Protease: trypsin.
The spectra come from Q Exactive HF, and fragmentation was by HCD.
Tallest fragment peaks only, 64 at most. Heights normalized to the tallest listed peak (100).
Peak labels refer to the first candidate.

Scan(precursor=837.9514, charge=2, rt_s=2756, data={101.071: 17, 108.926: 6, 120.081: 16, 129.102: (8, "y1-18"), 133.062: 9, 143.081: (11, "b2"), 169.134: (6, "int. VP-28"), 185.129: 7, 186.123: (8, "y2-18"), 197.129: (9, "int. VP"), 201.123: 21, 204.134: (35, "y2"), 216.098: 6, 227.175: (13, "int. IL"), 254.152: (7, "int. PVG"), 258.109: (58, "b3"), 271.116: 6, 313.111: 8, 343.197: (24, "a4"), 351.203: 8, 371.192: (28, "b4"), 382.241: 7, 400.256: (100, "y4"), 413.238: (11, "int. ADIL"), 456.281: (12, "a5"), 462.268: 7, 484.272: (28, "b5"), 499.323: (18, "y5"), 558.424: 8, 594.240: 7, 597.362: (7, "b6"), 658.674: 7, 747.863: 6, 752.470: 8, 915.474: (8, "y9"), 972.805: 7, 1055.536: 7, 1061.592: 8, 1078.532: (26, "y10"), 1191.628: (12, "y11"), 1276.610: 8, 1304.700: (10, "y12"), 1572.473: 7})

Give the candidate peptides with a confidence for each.
AADILIYDSDVVPVGK
Conf.: 0.99
Other contenders: none close

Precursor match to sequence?
Compared with the calculated m/z (837.9511), the error amounts to +0.4 ppm.

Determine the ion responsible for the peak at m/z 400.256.
Assignment for m/z 400.256: y4, i.e. the last 4 residues (PVGK), charge 1+.